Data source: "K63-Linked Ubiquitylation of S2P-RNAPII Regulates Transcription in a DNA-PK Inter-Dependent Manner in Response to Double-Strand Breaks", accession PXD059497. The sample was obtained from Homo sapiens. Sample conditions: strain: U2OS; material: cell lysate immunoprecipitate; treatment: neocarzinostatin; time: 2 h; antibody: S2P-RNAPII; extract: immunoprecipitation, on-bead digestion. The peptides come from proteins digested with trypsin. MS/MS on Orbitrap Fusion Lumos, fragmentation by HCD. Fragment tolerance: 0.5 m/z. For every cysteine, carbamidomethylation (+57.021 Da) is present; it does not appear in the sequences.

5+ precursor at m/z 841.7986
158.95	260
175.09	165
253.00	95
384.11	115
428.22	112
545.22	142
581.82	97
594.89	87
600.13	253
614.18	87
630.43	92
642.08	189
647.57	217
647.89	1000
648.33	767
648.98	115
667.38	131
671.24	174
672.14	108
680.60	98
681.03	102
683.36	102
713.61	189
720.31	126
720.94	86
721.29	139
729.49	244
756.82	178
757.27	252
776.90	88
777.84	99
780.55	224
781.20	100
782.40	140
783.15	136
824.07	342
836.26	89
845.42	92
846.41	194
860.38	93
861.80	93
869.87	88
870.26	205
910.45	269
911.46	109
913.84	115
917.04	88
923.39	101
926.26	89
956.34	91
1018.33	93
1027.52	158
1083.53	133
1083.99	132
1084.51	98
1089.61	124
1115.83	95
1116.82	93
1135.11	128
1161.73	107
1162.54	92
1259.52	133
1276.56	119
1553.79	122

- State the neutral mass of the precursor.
  4203.957 Da, found by subtracting 1.00728 from the m/z and multiplying the difference by 5.

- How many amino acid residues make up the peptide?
  It has 35 residues.

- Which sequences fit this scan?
  - VRSGVMSEKDHMVTMHDVLDAQWLYDNHKDESYLR (prob. 99%)

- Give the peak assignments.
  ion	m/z
imm. W	158.95
y1	175.09
b10++	545.22
b6	630.43
b17+++	647.89
y5	667.38
b20+++	756.82
y12++	776.90
b21+++	780.55
y6	782.40
b8	846.41
y13++	869.87
y7	910.45
y7 M+1	911.46
y17++	1083.53
b10	1089.61
y9 or b21-NH3++	1161.73
y10-NH3 or y20++	1259.52
y10	1276.56

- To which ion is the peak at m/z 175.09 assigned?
  m/z: 175.09 | Ion: y1 | Description: the last residue (R), charge 1+

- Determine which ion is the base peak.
  The peak at m/z 647.89 is b17+++: the first 17 residues (VRSGVMSEKDHMVTMHD), charge 3+.